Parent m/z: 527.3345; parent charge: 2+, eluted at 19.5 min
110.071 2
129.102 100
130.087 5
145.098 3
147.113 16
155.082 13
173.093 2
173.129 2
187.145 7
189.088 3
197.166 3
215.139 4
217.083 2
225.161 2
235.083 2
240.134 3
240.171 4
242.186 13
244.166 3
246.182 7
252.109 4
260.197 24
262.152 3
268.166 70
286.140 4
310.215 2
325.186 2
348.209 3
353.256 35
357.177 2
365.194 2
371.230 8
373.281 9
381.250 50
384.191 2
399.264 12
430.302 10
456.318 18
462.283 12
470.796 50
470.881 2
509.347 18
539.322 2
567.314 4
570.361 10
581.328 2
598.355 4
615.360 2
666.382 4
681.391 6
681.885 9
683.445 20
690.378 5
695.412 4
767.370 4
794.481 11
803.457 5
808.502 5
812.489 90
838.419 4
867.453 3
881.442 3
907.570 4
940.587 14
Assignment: IKEINPLVK
Match confidence: 0.90
Modifications: none
Theoretical neutral mass: 1052.6594 Da
Error: -4.7 ppm
Backbone bonds with an ion: 8 of 8
Protein's organism: Cellulophaga lytica
Stretches of unproven order: none
Fragment matches: 129.10 -> y1-H2O; 812.49 -> y7; 470.80 -> y8++; 683.45 -> y6; 456.32 -> y4; 147.11 -> y1; 940.59 -> y8; 242.19 -> b2; 462.28 -> y8-NH3++; 794.48 -> y7-H2O; 570.36 -> y5; 371.23 -> b3; 246.18 -> y2; 808.50 -> b7; 130.09 -> y1-NH3; 695.41 -> b6; 598.36 -> b5; 907.57 -> b8; 348.21 -> b6++; 581.33 -> b5-NH3; 310.22 -> PLV internal; 357.18 -> EIN internal; 225.16 -> b2-NH3; 325.19 -> INP internal

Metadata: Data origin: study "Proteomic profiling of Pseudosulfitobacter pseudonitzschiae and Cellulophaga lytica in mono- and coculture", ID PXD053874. The study covers Cellulophaga lytica and Pseudosulfitobacter pseudonitzschiae. The sample: material: cells from agar colonies; medium: RMAR agar (1.2% agar). Protein digestion was performed with trypsin. The spectra come from Orbitrap Exploris 480, and fragmentation was by HCD.